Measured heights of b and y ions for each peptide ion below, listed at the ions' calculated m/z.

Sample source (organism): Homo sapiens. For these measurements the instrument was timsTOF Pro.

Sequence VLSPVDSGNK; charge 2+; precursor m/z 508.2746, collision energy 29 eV
619.30;100 (y6),
803.39;70 (y8),
716.36;46 (y7),
405.21;45 (y4),
213.16;34 (b2),
300.19;34 (b3),
916.47;34 (y9),
520.24;32 (y5),
318.18;27 (y3),
261.16;23 (y2)

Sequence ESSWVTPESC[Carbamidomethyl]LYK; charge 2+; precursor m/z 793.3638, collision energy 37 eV
997.47;100 (y8),
690.31;74 (b6),
896.42;68 (y7),
310.18;58 (y2),
670.32;47 (y5),
490.19;38 (b4),
304.11;35 (b3),
423.26;33 (y3),
583.29;27 (y4),
1282.61;22 (y10),
1096.53;20 (y9),
589.26;19 (b5),
799.37;18 (y6),
1369.65;3 (y11)

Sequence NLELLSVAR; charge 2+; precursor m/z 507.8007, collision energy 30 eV
787.47;100 (y7),
545.34;49 (y5),
658.42;41 (y6),
432.26;39 (y4),
357.18;33 (b3),
228.13;28 (b2),
345.22;24 (y3),
769.45;19 (b7),
900.55;16 (y8)

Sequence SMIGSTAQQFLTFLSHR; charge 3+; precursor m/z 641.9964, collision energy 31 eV
512.29;100 (y4),
638.84;97 (y10^2+),
853.45;86 (y15^2+),
219.08;78 (b2),
724.89;67 (y12^2+),
796.91;61 (y14^2+),
768.40;54 (y13^2+),
760.41;50 (y6),
312.18;47 (y2),
659.36;39 (y5),
873.49;39 (y7),
1020.56;36 (y8),
1148.62;26 (y9),
1347.72;26 (y11)

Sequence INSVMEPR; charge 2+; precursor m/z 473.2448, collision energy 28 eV
718.36;100 (y6),
401.21;67 (y3),
532.25;61 (y4),
832.40;51 (y7),
631.32;46 (y5)

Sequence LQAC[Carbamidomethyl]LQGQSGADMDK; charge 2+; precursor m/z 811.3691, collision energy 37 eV
723.30;100 (y7),
908.38;98 (y9),
262.14;96 (y2),
473.22;78 (b4),
242.15;67 (b2),
1149.52;56 (y11),
636.27;53 (y6),
586.30;47 (b5),
899.44;41 (b8),
1036.44;40 (y10),
851.36;39 (y8),
986.47;31 (b9),
1380.59;31 (y13),
508.21;27 (y4)

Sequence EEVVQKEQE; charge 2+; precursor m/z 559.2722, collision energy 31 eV
842.43;100 (b7),
259.09;85 (b2),
405.16;75 (y3),
661.32;73 (y5),
358.16;65 (b3),
533.26;61 (y4),
760.38;61 (y6),
457.23;35 (b4),
988.49;34 (y8),
859.45;22 (y7)

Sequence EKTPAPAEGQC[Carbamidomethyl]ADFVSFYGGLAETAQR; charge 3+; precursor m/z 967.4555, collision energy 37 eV
946.44;100 (y17^2+),
475.26;80 (y4),
801.37;80 (b15^2+),
678.30;78 (b13^2+),
902.47;78 (y9),
845.45;67 (y8),
675.34;63 (y6),
1028.46;63 (b19^2+),
1065.53;57 (y10),
650.32;44 (y12^2+),
604.30;42 (y5)

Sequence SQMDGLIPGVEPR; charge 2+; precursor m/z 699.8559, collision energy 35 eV
745.35;100 (b7),
654.36;89 (y6),
272.17;72 (y2),
216.10;68 (b2),
401.21;56 (y3),
632.27;56 (b6),
347.14;50 (b3),
519.19;38 (b5),
462.17;37 (b4),
767.44;37 (y7),
557.30;30 (y5),
937.55;29 (y9),
1127.54;27 (b11),
880.53;23 (y8),
1052.57;16 (y10),
1183.61;12 (y11)

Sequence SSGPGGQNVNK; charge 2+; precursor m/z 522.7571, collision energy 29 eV
474.27;100 (y4),
602.33;78 (y5),
659.35;71 (y6),
813.42;70 (y8),
716.37;63 (y7),
870.44;41 (y9)